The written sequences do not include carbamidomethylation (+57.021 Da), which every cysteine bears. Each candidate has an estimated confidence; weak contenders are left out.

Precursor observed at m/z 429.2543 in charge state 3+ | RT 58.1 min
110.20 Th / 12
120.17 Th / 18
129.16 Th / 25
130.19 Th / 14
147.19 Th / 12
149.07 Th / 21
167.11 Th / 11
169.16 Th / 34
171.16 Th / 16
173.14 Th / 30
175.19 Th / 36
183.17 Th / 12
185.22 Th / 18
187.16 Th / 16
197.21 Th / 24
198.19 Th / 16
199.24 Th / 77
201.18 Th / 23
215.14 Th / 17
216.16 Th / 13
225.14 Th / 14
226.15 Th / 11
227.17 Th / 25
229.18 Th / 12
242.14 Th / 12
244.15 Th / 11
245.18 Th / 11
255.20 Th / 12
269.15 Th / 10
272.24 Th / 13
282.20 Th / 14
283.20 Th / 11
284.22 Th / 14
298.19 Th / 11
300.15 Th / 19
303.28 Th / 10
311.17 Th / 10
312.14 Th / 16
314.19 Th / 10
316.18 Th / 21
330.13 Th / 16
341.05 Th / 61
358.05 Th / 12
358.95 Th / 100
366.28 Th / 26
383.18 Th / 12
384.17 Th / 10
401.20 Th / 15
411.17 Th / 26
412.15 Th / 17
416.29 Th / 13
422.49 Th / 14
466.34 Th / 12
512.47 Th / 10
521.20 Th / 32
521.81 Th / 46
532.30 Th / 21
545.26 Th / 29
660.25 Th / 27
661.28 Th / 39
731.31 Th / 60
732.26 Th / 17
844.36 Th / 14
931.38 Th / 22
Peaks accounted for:
| m/z | ion |
|---|---|
| 175.19 | y1 |
| 199.24 | a2 |
| 227.17 | b2 |
| 303.28 | y2 |
| 366.28 | y6^2+ |
| 416.29 | y3 |
| 466.34 | y8^2+ |
| 545.26 | y4 |
| 660.25 | y5 |
| 731.31 | y6 |
| 732.26 | y6 isotope |
| 844.36 | y7 |
| 931.38 | y8 |
ID: LLQSIADEIKR, probability 0.99
Theoretical neutral mass: 1284.7402 Da
Mass error: +0.7 ppm
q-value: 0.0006
Protein: Uncharacterized protein (SPN3US_0121, G5DEL4)
Stretches of unproven order: none

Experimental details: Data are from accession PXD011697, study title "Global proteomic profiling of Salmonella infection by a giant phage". The sample is from Salmonella phage SPN3US. Sample conditions: material: cells; medium: M9CA medium with glucose. Protease used: trypsin. The instrument in this experiment was Orbitrap Fusion Lumos. Fragment masses are of low resolution, good to about 0.5 m/z.